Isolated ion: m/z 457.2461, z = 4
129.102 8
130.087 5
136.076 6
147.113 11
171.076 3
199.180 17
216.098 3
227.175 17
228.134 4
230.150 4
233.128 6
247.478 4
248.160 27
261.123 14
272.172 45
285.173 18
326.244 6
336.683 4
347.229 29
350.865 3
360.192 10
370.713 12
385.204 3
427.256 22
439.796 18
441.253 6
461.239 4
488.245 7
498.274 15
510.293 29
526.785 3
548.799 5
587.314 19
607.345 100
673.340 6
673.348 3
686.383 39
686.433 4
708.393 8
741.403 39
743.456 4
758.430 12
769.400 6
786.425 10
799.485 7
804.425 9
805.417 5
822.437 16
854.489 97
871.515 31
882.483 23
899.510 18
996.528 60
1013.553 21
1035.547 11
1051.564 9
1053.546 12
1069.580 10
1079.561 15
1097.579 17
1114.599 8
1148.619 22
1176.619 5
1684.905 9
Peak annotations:
- 147.113: y1 +K
- 248.160: y2 +T
- 347.229: y3 +V
- 510.293: y4 +Y
- 607.345: y5 +P
- 708.393: y6 +T
- 822.437: y7 +N
- 129.102: y1-H2O
- 130.087: y1-NH3
- 230.150: y2-H2O
- 804.425: y7-H2O
- 360.192: PYV internal
- 461.239: TPYV internal
- 136.076: imm. Y
Top hit: [Carbamidomethyl]-QGPLHGMLINTPYVTK (outside chance) or QGPLH[Carbamidomethyl]GMLINTPYVTK (outside chance)
These differ only in where the modification sits.

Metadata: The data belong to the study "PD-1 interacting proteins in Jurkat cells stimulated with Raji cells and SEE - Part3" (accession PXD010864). The sample is from Homo sapiens. The proteins were cleaved with trypsin. MS instrument: Orbitrap Fusion Lumos. Peaks come from MaxQuant's processed lists, in which most multiply charged fragments are given as 1+.